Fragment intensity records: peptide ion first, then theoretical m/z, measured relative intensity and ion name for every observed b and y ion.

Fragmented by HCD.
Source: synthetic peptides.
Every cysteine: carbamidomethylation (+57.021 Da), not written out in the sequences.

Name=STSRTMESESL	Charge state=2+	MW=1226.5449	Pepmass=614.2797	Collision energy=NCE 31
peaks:
m/z 132.10 (I 310) [y1]
m/z 189.09 (I 120) [b2]
m/z 219.13 (I 919) [y2]
m/z 348.18 (I 20) [y3]
m/z 397.18 (I 40) [b7++]
m/z 432.22 (I 60) [b4]
m/z 435.21 (I 40) [y4]
m/z 440.70 (I 70) [b8++]
m/z 505.22 (I 70) [b9++]
m/z 533.27 (I 30) [b5]
m/z 548.73 (I 100) [b10++]
m/z 664.31 (I 190) [b6]
m/z 793.35 (I 549) [b7]
m/z 880.38 (I 330) [b8]
m/z 1009.43 (I 999) [b9]
m/z 1039.47 (I 80) [y9]
m/z 1096.46 (I 270) [b10]
$$$$

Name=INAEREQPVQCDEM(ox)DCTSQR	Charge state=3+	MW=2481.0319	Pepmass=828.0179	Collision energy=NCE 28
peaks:
m/z 175.12 (I 42) [y1]
m/z 228.13 (I 149) [b2]
m/z 303.18 (I 42) [y2]
m/z 390.21 (I 170) [y3]
m/z 421.21 (I 128) [b7++]
m/z 457.18 (I 64) [y7++]
m/z 469.74 (I 128) [b8++]
m/z 491.26 (I 149) [y4]
m/z 519.27 (I 149) [b9++]
m/z 521.70 (I 42) [y8++]
m/z 583.30 (I 149) [b10++]
m/z 651.29 (I 106) [y5]
m/z 659.23 (I 149) [y10++]
m/z 663.32 (I 64) [b11++]
m/z 720.83 (I 42) [b12++]
m/z 723.26 (I 234) [y11++]
m/z 766.31 (I 319) [y6]
m/z 785.35 (I 42) [b13++]
m/z 821.32 (I 531) [y13++]
m/z 841.42 (I 999) [b7]
m/z 858.87 (I 42) [b14++]
m/z 913.35 (I 234) [y7]
m/z 938.47 (I 42) [b8]
m/z 1037.54 (I 404) [b9]
m/z 1042.39 (I 128) [y8]
m/z 1127.96 (I 213) [y18++]
m/z 1157.42 (I 191) [y9]
m/z 1165.60 (I 234) [b10]
m/z 1184.98 (I 128) [y19++]
m/z 1317.45 (I 191) [y10]
m/z 1445.51 (I 64) [y11]
$$$$

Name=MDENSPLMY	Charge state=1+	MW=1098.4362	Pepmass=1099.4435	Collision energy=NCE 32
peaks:
m/z 182.08 (I 80) [y1]
m/z 247.07 (I 220) [b2]
m/z 313.12 (I 829) [y2]
m/z 376.12 (I 180) [b3]
m/z 426.21 (I 50) [y3]
m/z 490.16 (I 140) [b4]
m/z 523.26 (I 999) [y4]
m/z 577.19 (I 340) [b5]
m/z 610.29 (I 140) [y5]
m/z 674.24 (I 130) [b6]
m/z 787.33 (I 220) [b7]
$$$$